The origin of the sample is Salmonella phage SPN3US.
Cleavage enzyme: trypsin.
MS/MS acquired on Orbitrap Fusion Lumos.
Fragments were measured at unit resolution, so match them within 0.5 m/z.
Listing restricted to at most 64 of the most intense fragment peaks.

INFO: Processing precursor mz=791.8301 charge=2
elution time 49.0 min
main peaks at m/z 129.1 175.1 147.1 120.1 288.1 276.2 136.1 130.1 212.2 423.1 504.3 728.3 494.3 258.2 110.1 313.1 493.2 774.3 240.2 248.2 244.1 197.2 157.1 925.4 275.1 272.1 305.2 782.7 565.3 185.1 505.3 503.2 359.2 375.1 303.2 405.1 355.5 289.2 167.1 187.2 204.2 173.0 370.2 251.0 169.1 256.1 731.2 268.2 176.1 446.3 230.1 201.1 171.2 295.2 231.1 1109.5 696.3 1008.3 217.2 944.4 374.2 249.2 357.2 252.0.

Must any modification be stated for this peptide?
Yes, it is modified: cyclisation to pyroglutamate on the N-terminus and oxidation on M6.

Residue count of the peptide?
14 residues.

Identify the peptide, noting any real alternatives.
(pyro)-QSPNTM(ox)NDMAAFEK
Estimated probability: 0.98

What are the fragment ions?
147.1 is y1, 276.2 is y2, 423.1 is y3, 494.3 is y4, 565.3 is y5, 696.3 is y6, 925.4 is y8, 129.1 is y1-H2O, 258.2 is y2-H2O, 493.2 is b5-H2O, 171.2 is a2, 268.2 is a3, 782.7 is precursor-H2O^2, 120.1 is immonium F